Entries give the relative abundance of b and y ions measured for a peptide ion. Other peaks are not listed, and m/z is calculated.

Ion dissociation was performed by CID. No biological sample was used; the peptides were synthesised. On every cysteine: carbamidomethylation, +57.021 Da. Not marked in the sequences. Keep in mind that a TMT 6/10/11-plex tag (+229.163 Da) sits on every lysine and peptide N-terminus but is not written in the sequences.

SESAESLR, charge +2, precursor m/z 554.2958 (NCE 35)
175.119	2600 = y1+
288.203	400 = y2+
317.202	900 = b1+
331.677	100 = y6++
375.235	6401 = y3+
396.198	100 = y7++
446.245	2900 = b2+
504.278	300 = y4+
533.277	1700 = b3+
575.315	700 = y5+
604.314	2900 = b4+
662.347	3000 = y6+
733.357	10000 = b5+
791.389	1400 = y7+
820.389	4099 = b6+
933.473	2500 = b7+

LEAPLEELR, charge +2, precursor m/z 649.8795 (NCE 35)
288.203	6201 = y2+
343.254	1400 = b1+
414.235	200 = y7++
417.246	1801 = y3+
472.297	4199 = b2+
543.334	3799 = b3+
546.288	100 = y4+
753.471	2000 = b5+
756.425	2400 = y6+
827.462	3899 = y7+
882.513	4299 = b6+
956.505	2900 = y8+
1011.556	10000 = b7+
1124.640	1700 = b8+

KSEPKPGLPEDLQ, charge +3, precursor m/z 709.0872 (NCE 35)
402.255	1751 = b3++
587.428	250 = b1+
601.283	2500 = y5+
629.410	7253 = b5++
661.880	500 = y10++
677.937	500 = b6++
762.990	10000 = b8++
803.503	750 = b3+
868.441	1751 = y8+
876.037	1500 = b10++
933.551	5751 = b11++
990.093	5250 = b12++
1322.752	500 = y10+